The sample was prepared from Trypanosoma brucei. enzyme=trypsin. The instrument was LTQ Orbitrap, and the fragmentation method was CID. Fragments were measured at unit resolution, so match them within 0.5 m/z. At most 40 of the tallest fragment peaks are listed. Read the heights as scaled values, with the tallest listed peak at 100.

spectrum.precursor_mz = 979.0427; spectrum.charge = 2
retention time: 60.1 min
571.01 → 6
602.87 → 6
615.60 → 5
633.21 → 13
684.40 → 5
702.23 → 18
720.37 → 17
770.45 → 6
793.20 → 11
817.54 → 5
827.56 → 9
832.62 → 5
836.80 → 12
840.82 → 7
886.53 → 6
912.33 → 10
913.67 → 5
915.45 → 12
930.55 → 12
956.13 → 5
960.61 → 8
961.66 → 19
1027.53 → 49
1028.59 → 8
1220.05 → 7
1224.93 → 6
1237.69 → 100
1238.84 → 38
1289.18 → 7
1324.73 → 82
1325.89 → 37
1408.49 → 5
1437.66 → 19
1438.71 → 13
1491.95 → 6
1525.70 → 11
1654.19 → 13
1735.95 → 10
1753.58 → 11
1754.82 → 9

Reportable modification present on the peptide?
Nope.

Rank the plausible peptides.
  WVSFLSPLPLSQAVEVGK | 99%

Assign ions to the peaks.
y10 1027.53, y11++ 571.01, y12 1237.69, y13 1324.73, y14 1437.66, y15++ 793.20, y16++ 836.80, b5 633.21, b6 720.37, b14 1525.70, y16-H2O++ 827.56, b6-H2O 702.23, b8-H2O 912.33, b16-H2O 1735.95, b8 or y9 930.55, y10 isotope 1028.59, y12 isotope 1238.84, y13 isotope 1325.89, y14 isotope 1438.71